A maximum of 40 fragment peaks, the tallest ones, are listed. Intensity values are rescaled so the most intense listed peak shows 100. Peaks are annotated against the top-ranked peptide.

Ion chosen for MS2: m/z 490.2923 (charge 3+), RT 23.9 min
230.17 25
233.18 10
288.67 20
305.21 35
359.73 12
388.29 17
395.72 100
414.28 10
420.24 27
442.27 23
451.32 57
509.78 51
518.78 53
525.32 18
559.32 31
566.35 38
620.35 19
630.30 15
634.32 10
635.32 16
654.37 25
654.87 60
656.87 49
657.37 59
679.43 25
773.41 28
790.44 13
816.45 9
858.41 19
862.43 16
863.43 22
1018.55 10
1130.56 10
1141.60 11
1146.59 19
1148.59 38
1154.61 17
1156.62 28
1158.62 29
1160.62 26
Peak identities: 451.32 y1, 566.35 y2, 679.43 y3, 525.32 y6^2+, 420.24 b1, 288.67 b2^2+, 790.44 b4, 395.72 b4^2+, 1018.55 b6, 509.78 b6^2+, 559.32 b2-NH3, 773.41 b4-NH3, 305.21 tag ion
Interpretation: (+304.21)-DRVDLDK(+304.21) (very strong)
Modified residues: a TMTpro tag on the N-terminus and a TMTpro tag on K7
Calculated mass: 1467.8542 Da
Precursor mass error: +0.6 ppm
Matched intensity: 41%
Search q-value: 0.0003
Protein match: CD48 antigen (Cd48, P10252)
Location: 82-88

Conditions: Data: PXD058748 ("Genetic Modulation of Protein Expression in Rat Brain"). This sample is of Rattus norvegicus origin. The protease here was trypsin. Acquisition: HCD on Orbitrap Fusion.